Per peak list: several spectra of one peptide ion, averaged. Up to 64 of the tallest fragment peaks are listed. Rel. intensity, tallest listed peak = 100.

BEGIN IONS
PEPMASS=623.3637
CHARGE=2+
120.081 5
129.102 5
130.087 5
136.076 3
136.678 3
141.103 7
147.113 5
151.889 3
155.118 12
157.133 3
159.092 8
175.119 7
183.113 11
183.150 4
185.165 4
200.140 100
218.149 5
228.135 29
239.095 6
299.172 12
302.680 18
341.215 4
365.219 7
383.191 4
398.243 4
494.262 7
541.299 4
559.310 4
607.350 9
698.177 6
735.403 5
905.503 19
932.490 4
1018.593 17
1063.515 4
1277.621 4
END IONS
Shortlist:
1) NIIGIQIEFAK | 99%
Modifications: none
Formula: C58H96N14O16
Calculated monoisotopic mass: 1244.7129 Da
Protein match: Large ribosomal subunit protein uL15 (rplO, P02413)
Species: Escherichia coli
Order taken from the database: N1-I2
Ions assigned: 120.081 immonium F, 129.102 y1-H2O, 130.087 y1-NH3, 147.113 y1, 200.140 a2, 218.149 y2, 228.135 b2, 299.172 internal GIQ, 341.215 b3, 365.219 y3, 398.243 b4, 494.262 y4, 607.350 y5, 735.403 y6, 905.503 y8, 1018.593 y9

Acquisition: Sample source (organism): Escherichia coli. Fragmented by HCD.